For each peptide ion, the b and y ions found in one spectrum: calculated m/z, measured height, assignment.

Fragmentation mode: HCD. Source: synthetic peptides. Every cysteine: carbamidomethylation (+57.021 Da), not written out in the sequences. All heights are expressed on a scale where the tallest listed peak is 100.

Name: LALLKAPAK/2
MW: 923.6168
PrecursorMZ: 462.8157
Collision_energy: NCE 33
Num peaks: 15
147.11 71 y1
185.13 72 b2
218.15 12 y2
298.21 32 b3
314.21 11 y6++
315.20 100 y3
370.76 37 y7++
386.24 52 y4
406.27 40 y8++
411.30 5 b4
514.33 58 y5
610.43 11 b6
627.42 67 y6
740.50 56 y7
811.54 22 y8

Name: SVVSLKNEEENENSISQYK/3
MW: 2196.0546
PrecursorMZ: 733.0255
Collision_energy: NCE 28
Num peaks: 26
147.11 11 y1
187.11 100 b2
286.18 23 b3
310.18 28 y2
373.21 8 b4
438.23 8 y3
525.27 59 y4
541.76 3 y9++
615.30 2 b11++
638.35 28 y5
679.83 14 b12++
725.38 42 y6
780.36 7 b14++
839.43 69 y7
856.39 21 y14++
857.47 9 b8
912.93 14 y15++
956.45 49 y16++
968.47 24 y8
986.52 14 b9
1005.98 97 y17++
1082.51 19 y9
1115.56 21 b10
1211.55 10 y10
1229.60 3 b11
1340.60 3 y11

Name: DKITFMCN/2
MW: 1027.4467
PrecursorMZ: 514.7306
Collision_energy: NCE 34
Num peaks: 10
133.06 63 y1
244.13 23 b2
293.09 100 y2
357.21 20 b3
424.13 16 y3
458.26 16 b4
571.20 3 y4
605.33 23 b5
736.37 12 b6
896.40 2 b7

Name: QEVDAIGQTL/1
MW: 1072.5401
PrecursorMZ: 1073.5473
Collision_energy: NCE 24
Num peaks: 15
233.15 1 y2
258.11 5 b2
357.18 11 b3
361.21 5 y3
418.23 6 y4
472.20 7 b4
531.31 28 y5
543.24 48 b5
602.35 16 y6
656.33 100 b6
713.35 22 b7
717.38 15 y7
816.45 13 y8
841.41 57 b8
942.45 50 b9